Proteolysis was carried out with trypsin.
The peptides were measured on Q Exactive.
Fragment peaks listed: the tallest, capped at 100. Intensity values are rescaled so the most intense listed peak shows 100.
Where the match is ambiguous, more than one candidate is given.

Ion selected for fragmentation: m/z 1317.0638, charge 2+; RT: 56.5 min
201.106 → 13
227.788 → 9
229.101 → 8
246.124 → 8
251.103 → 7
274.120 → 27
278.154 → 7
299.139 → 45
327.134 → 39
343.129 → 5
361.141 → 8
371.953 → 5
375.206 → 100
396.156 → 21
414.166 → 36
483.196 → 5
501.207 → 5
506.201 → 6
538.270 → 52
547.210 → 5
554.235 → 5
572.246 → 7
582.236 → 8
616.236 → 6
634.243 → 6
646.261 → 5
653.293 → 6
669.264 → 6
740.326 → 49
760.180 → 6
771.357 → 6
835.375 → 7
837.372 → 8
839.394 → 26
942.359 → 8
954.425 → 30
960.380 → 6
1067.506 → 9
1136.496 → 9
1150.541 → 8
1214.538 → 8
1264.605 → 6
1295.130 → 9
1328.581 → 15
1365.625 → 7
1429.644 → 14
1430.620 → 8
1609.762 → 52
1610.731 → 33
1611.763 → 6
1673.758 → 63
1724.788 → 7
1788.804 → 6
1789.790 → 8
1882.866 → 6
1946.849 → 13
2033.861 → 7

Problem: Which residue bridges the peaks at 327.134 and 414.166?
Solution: The gap comes to 87.032. The residue that fits is serine (S), residue mass 87.032.

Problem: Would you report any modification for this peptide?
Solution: Modified: yes (oxidation on M13).

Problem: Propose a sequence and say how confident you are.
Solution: YYSWSGTDPFTNM(+15.99)LDVSDYPMK
ID confidence: 99%
Could also be: none

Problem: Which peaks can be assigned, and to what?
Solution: 201.106 = int(PM-28), 229.101 = int(PM), 246.124 = int(SW-28), 251.103 = int(YS), 274.120 = int(SW), 278.154 = y2, 299.139 = a2, 327.134 = b2, 375.206 = y3, 396.156 = b3-18, 414.166 = b3, 538.270 = y4, 582.236 = b4-18, 653.293 = y5, 669.264 = b5-18, 740.326 = y6, 837.372 = y14^2, 839.394 = y7, 942.359 = b8-18, 954.425 = y8, 960.380 = b8, 1067.506 = y9, 1150.541 = y10-64, 1214.538 = y10, 1328.581 = y11, 1429.644 = y12, 1609.762 = y14-64, 1673.758 = y14, 1724.788 = y15-64, 1788.804 = y15, 1946.849 = y17, 2033.861 = y18

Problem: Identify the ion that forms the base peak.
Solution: The peak at m/z 375.206 is assigned to y3, which represents the last 3 residues (PMK), charge 1+.

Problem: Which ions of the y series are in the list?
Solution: y2, y3, y4, y5, y6, y7, y8, y9, y10, y11, y12, y14, y15, y17 and y18.